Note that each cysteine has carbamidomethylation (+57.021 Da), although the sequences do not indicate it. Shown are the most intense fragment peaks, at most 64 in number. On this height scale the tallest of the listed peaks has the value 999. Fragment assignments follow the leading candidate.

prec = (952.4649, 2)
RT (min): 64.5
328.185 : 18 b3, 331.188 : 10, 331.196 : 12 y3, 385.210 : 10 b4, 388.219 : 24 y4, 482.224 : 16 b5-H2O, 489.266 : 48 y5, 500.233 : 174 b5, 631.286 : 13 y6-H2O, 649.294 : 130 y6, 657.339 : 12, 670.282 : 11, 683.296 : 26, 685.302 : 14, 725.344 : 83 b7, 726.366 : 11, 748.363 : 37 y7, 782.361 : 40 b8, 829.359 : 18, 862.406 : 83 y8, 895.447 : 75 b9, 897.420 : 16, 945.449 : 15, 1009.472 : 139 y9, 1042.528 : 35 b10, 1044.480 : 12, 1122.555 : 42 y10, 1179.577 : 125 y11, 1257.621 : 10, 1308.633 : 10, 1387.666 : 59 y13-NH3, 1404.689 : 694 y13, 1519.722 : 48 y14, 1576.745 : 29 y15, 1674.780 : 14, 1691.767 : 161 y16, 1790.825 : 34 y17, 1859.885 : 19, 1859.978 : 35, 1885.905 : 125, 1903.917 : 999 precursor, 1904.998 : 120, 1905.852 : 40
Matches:
* IVDGDPQGLFNVCTGPSK, probability 0.99
Mods: only the fixed ones | Molecular formula: C82H130N22O28S | Monoisotopic mass: 1902.9146 Da | Mass error: +0.4 ppm | Intensity explained: 86% | Neutral mass: 1902.915 Da | Stretches of unproven order: P6-Q7, P16-K18

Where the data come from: Proteolytic enzyme: trypsin. For these measurements the instrument was timsTOF Pro.